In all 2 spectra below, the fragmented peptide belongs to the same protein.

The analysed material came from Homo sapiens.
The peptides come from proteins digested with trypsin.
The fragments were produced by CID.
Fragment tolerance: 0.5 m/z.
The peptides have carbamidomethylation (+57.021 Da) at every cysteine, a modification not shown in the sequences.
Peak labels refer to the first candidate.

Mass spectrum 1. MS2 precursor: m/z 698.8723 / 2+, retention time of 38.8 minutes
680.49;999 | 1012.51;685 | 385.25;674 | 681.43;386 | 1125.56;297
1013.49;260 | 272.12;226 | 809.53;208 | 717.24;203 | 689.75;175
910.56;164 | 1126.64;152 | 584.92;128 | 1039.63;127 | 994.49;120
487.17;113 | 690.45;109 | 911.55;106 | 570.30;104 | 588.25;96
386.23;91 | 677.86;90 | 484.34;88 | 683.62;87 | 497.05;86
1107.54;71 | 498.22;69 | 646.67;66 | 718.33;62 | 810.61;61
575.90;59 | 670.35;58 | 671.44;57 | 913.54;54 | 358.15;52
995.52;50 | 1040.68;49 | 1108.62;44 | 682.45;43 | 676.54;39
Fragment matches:
272.12  y(2)
385.25  y(3)
484.34  y(4)
680.49  y(6)
809.53  y(7)
910.56  y(8)
1039.63  y(9)
584.92  y(10)^2+
358.15  b(3)
487.17  b(4)
588.25  b(5)
717.24  b(6)
913.54  b(8)
1012.51  b(9)
1125.56  b(10)
575.90  y(10)-H2O^2+
570.30  b(5)-H2O
994.49  b(9)-H2O
1107.54  b(10)-H2O
689.75  precursor-H2O^2+
386.23  y(3) M+1
681.43  y(6) M+1
718.33  b(6) M+1
810.61  y(7) M+1
911.55  y(8) M+1
995.52  b(9)-H2O M+1
1013.49  b(9) M+1
1040.68  y(9) M+1
1108.62  b(10)-H2O M+1
1126.64  b(10) M+1
Call: DLEETEPVVIPR (0.99)

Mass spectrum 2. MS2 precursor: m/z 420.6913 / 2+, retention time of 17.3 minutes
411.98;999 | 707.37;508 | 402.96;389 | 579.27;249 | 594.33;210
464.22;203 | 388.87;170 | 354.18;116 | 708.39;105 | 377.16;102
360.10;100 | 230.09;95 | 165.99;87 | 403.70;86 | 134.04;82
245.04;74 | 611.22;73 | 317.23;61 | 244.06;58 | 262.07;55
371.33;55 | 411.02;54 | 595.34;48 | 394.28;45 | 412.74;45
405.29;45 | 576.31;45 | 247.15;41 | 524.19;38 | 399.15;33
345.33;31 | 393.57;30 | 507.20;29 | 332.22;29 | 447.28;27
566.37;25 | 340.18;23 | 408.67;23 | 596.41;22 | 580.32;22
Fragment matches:
134.04  y(1)
262.07  y(2)
377.16  y(3)
524.19  y(4)
611.22  y(5)
230.09  b(2)
317.23  b(3)
464.22  b(4)
579.27  b(5)
707.37  b(6)
354.18  b(6)^2+
244.06  y(2)-H2O
245.04  y(2)-NH3
360.10  y(3)-NH3
507.20  y(4)-NH3
447.28  b(4)-NH3
411.98  precursor-H2O^2+
580.32  b(5) M+1
708.39  b(6) M+1
Call: KTSFDQD (0.99)

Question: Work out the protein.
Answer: DNA topoisomerase 2-beta (TOP2B, Q02880).